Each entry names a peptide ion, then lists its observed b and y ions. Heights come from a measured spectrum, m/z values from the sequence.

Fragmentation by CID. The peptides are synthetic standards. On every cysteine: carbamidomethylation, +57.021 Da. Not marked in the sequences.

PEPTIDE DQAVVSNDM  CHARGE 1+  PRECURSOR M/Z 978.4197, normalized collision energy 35
315.130, 0.160 <b3>
379.128, 0.030 <y3>
414.198, 0.470 <b4>
466.160, 0.120 <y4>
513.267, 1.000 <b5>
565.229, 0.780 <y5>
600.299, 0.310 <b6>
664.297, 0.310 <y6>
714.342, 0.200 <b7>
735.334, 0.300 <y7>
829.369, 0.940 <b8>
863.393, 0.040 <y8>

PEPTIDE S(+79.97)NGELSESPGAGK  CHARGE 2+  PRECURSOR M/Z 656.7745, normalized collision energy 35
204.134, 0.090 <y2>
275.171, 0.030 <y3>
282.049, 0.030 <b2>
323.164, 0.030 <y7(2+)>
332.193, 0.050 <y4>
339.070, 0.020 <b3>
423.222, 0.020 <y9(2+)>
429.246, 0.920 <y5>
468.113, 0.220 <b4>
487.743, 0.030 <y10(2+)>
516.278, 0.880 <y6>
573.275, 0.030 <y12(2+)>
581.197, 0.190 <b5>
645.320, 0.370 <y7>
732.352, 1.000 <y8>
797.271, 0.120 <b7>
845.436, 0.750 <y9>
884.303, 0.120 <b8>
974.479, 0.180 <y10>
1031.500, 0.070 <y11>
1038.378, 0.020 <b10>
1109.415, 0.110 <b11>
1166.436, 0.030 <b12>

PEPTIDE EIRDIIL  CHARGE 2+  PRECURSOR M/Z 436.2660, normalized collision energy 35
132.102, 0.372 <y1>
243.134, 0.021 <b2>
245.186, 0.170 <y2>
314.177, 0.021 <b5(2+)>
315.203, 0.021 <y5(2+)>
358.270, 0.064 <y3>
370.719, 0.458 <b6(2+)>
371.745, 0.043 <y6(2+)>
399.235, 0.021 <b3>
514.262, 0.021 <b4>
627.346, 0.255 <b5>
629.398, 0.053 <y5>
740.430, 1.000 <b6>

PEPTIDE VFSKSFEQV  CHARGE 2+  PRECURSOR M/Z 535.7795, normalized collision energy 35
231.639, 0.040 <b4(2+)>
246.145, 0.060 <y2>
247.144, 0.170 <b2>
334.176, 0.020 <b3>
348.689, 0.040 <b6(2+)>
369.195, 0.020 <y6(2+)>
375.187, 0.050 <y3>
412.711, 0.050 <y7(2+)>
462.271, 0.100 <b4>
477.240, 1.000 <b8(2+)>
486.245, 0.290 <y8(2+)>
522.256, 0.080 <y4>
549.303, 0.010 <b5>
609.288, 0.020 <y5>
696.372, 0.070 <b6>
737.383, 0.040 <y6>
824.415, 0.270 <y7>
825.414, 0.160 <b7>
953.473, 0.110 <b8>
971.483, 0.030 <y8>

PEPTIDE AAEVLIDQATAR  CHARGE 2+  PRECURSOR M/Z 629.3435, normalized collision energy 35
246.156, 0.180 <y2>
272.124, 0.110 <b3>
347.204, 0.320 <y3>
371.193, 0.210 <b4>
387.709, 0.010 <y7(2+)>
418.241, 0.200 <y4>
444.251, 0.070 <y8(2+)>
484.277, 0.590 <b5>
493.785, 0.100 <y9(2+)>
546.299, 0.200 <y5>
558.306, 0.100 <y10(2+)>
593.825, 0.070 <y11(2+)>
597.361, 0.680 <b6>
661.326, 0.910 <y6>
712.388, 0.150 <b7>
774.410, 1.000 <y7>
840.446, 0.150 <b8>
887.495, 0.540 <y8>
911.483, 0.270 <b9>
986.563, 0.120 <y9>
1012.531, 0.350 <b10>
1083.568, 0.050 <b11>

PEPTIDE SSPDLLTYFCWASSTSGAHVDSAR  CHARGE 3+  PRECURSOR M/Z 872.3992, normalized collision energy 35
500.235, 0.095 <b5>
544.260, 0.048 <y11(2+)>
547.283, 0.048 <y5>
587.776, 0.095 <y12(2+)>
613.319, 0.143 <b6>
623.295, 0.095 <y13(2+)>
684.342, 0.191 <y6>
714.367, 0.095 <b7>
716.334, 0.143 <y14(2+)>
755.379, 0.095 <y7>
796.350, 0.333 <y15(2+)>
812.401, 0.095 <y8>
951.415, 1.000 <y17(2+)>
1000.481, 0.095 <y10>
1001.939, 0.952 <y18(2+)>
1024.499, 0.048 <b9>
1058.481, 1.000 <y19(2+)>
1087.513, 0.048 <y11>
1115.023, 0.191 <y20(2+)>
1172.537, 0.143 <y21(2+)>
1174.545, 0.048 <y12>
1184.529, 0.095 <b10>
1185.521, 0.095 <b22(2+)>
1221.039, 0.238 <b23(2+)>

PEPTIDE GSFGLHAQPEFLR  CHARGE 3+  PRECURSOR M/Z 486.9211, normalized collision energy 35
145.061, 0.020 <b2>
331.187, 0.270 <y5(2+)>
335.669, 0.010 <b7(2+)>
349.151, 0.010 <b4>
399.698, 0.100 <b8(2+)>
435.271, 0.040 <y3>
499.264, 0.060 <y8(2+)>
512.746, 0.030 <b10(2+)>
555.806, 0.050 <y9(2+)>
564.314, 0.020 <y4>
584.317, 0.250 <y10(2+)>
657.851, 1.000 <y11(2+)>
661.367, 0.220 <y5>
798.389, 0.070 <b8>

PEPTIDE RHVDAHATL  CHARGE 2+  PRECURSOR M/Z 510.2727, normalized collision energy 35
233.150, 0.070 <y2>
294.167, 0.030 <b2>
304.187, 0.030 <y3>
358.683, 0.620 <b6(2+)>
363.693, 0.030 <y7(2+)>
393.236, 0.080 <b3>
394.202, 0.990 <b7(2+)>
432.222, 0.020 <y8(2+)>
441.246, 0.060 <y4>
444.725, 1.000 <b8(2+)>
579.300, 0.100 <b5>
627.310, 0.030 <y6>
716.359, 0.190 <b6>
726.378, 0.020 <y7>
787.396, 0.130 <b7>
863.437, 0.030 <y8>

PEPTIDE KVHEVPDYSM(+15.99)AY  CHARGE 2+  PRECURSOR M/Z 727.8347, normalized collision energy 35
253.118, 0.010 <y2>
365.230, 0.030 <b3>
400.154, 0.030 <y3>
484.745, 0.010 <b8(2+)>
487.186, 0.040 <y4>
494.272, 0.110 <b4>
528.261, 0.030 <b9(2+)>
593.341, 0.990 <b5>
601.779, 0.280 <b10(2+)>
614.253, 0.020 <y10(2+)>
637.298, 0.890 <b11(2+)>
650.249, 0.060 <y5>
663.787, 0.020 <y11(2+)>
690.393, 0.020 <b6>
805.420, 0.120 <b7>
862.329, 1.000 <y7>
961.397, 0.140 <y8>
968.484, 0.150 <b8>
1055.516, 0.060 <b9>
1090.440, 0.030 <y9>
1202.551, 0.040 <b10>
1227.499, 0.030 <y10>

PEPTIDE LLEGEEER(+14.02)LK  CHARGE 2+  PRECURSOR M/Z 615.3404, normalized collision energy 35
227.175, 0.180 <b2>
260.197, 0.030 <y2>
344.703, 0.020 <y5(2+)>
356.218, 0.060 <b3>
409.224, 0.020 <y6(2+)>
413.239, 0.030 <b4>
430.314, 0.190 <y3>
437.735, 0.280 <y7(2+)>
485.746, 0.030 <b8(2+)>
502.256, 1.000 <y8(2+)>
542.282, 0.080 <b5>
559.356, 0.840 <y4>
671.325, 0.050 <b6>
688.399, 0.290 <y5>
800.367, 0.040 <b7>
817.441, 0.110 <y6>
874.463, 0.630 <y7>
970.484, 0.080 <b8>
1003.505, 0.610 <y8>
1083.568, 0.130 <b9>
1116.589, 0.010 <y9>